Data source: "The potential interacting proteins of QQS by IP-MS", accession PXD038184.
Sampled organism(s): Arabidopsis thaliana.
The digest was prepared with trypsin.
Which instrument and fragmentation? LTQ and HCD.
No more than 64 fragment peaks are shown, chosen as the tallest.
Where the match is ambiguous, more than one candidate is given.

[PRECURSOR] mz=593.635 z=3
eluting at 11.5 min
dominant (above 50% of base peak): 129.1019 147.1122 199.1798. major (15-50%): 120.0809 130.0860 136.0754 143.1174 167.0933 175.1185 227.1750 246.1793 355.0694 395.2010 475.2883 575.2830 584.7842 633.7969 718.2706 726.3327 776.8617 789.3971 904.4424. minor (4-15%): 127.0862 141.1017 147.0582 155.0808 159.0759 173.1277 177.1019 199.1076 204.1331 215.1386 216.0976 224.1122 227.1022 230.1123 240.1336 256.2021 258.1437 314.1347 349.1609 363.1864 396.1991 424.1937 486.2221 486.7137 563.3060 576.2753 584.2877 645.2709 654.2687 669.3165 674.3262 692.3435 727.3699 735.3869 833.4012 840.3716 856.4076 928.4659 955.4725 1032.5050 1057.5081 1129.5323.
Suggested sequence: LLTNAHC[+71.0371]VEHDTQVK
Assignment confidence: 0.90
Alternative assignments: none
PTMs: propionamide on C7
Molecular formula: C75H123N23O25S
Calculated mass: 1777.8781 Da
Intensity explained: 42%
Bonds covered: 12 of 14
Measured neutral mass: 1777.883 Da
Order not shown by the fragments: H10-D11, T12-Q13
Marked peaks: y(1)-H2O = 129.1019, y(1)-NH3 = 130.0860, y(1) = 147.1122, a(2) = 199.1798, b(2) = 227.1750, y(2) = 246.1793, int TNAH = 424.1937, y(4) = 475.2883, y(10)(2+) = 633.7969, y(11)(2+) = 669.3165, y(12)(2+) = 726.3327, y(6) = 727.3699, y(13)(2+) = 776.8617, y(14)(2+) = 833.4012, y(7) = 856.4076, y(8) = 955.4725, y(9) = 1129.5323